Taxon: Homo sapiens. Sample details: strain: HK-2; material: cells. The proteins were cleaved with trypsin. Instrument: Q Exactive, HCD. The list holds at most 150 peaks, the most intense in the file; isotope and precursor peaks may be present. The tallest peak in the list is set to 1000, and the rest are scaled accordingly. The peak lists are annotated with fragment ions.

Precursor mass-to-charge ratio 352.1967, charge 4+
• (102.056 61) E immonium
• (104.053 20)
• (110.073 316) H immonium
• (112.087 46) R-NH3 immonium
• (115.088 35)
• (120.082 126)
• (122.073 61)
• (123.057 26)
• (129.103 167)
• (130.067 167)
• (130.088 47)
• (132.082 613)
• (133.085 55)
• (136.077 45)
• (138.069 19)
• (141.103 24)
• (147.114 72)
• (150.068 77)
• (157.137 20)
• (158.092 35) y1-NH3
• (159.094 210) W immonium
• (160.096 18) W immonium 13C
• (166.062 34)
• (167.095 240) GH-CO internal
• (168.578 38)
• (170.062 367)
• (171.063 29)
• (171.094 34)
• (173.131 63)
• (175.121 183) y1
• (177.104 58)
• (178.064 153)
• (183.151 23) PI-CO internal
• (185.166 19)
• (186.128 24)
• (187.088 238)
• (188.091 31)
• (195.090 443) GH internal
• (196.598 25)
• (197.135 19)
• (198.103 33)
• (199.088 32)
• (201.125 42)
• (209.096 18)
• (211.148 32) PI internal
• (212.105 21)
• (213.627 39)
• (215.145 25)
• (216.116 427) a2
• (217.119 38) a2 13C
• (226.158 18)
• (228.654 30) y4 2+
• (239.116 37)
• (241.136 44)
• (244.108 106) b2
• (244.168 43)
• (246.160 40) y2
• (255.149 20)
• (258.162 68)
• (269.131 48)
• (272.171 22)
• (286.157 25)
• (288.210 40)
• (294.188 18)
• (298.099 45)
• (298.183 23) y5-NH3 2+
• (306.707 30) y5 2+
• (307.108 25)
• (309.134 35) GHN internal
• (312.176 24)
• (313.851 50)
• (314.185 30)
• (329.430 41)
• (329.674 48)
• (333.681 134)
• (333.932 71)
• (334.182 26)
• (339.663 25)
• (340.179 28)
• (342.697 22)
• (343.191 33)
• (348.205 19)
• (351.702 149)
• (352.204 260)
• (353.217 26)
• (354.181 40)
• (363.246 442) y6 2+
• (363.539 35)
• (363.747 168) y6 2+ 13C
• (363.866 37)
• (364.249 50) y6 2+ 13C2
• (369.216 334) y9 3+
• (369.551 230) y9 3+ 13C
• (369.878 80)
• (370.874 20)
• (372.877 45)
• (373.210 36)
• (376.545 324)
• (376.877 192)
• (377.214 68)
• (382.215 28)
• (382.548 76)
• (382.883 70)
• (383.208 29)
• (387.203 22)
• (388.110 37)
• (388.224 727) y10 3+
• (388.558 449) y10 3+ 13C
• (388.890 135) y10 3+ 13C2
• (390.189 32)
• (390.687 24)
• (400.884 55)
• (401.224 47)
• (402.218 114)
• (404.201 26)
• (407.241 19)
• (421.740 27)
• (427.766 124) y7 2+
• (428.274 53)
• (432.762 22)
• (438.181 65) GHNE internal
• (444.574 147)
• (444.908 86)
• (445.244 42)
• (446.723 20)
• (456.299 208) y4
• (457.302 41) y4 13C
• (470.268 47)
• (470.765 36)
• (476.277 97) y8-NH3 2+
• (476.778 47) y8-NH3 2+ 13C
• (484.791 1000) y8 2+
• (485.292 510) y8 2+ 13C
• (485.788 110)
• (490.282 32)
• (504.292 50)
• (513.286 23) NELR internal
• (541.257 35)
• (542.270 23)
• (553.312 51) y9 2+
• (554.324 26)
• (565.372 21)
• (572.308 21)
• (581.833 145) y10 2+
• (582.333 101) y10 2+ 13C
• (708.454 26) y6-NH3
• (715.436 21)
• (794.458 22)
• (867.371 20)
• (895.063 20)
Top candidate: GWGHNELRPIAR
Confidence: 99%
Other contenders: n/a
Formula: C62H96N22O16 | Theoretical neutral mass: 1404.7375 Da | Precursor mass error: +14.4 ppm | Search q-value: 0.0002 | Protein's organism: Homo sapiens | Neutral mass: 1404.758 Da | Specificity: one end was not made by the enzyme | Order taken from the database: G1-W2, P9-I10